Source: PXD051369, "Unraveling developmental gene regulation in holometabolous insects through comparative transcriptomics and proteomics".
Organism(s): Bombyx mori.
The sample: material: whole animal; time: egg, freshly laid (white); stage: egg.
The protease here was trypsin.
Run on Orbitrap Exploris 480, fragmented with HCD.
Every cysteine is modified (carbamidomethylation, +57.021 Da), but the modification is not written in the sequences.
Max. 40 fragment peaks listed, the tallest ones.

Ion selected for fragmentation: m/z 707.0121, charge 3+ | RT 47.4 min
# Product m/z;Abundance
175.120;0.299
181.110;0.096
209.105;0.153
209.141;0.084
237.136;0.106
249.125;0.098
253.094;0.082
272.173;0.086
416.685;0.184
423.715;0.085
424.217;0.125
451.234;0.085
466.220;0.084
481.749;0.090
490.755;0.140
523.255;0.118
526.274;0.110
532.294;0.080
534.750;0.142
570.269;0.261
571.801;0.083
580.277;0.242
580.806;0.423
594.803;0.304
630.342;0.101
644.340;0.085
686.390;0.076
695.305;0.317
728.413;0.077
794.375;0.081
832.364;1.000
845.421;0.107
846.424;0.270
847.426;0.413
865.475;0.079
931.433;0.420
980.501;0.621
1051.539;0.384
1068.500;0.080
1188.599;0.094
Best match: EFVRPVHDAHVHDEFER (0.99)
PTMs: none
Monoisotopic mass: 2118.0031 Da
Mass error: +5.3 ppm
Bonds covered: 11 of 16
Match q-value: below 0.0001
Neutral mass: 2118.014 Da
Fragment matches:
175.120,y1+ +R
451.234,y3+ +FE
580.277,y4+ +E
695.305,y5+ +D
832.364,y6+ +H
416.685,y6++
931.433,y7+ +V
466.220,y7++
1068.500,y8+ +H
534.750,y8++
570.269,y9++ +A
794.375,y13++
532.294,b4+
728.413,b6+ +PV
865.475,b7+ +H
980.501,b8+ +D
490.755,b8++
1051.539,b9+ +A
526.274,b9++
1188.599,b10+ +H
594.803,b10++
644.340,b11++ +V
481.749,b8-H2O++
249.125,a2+
181.110,internal AH-CO
209.105,internal AH
209.141,internal VH-CO
237.136,internal VH
253.094,internal HD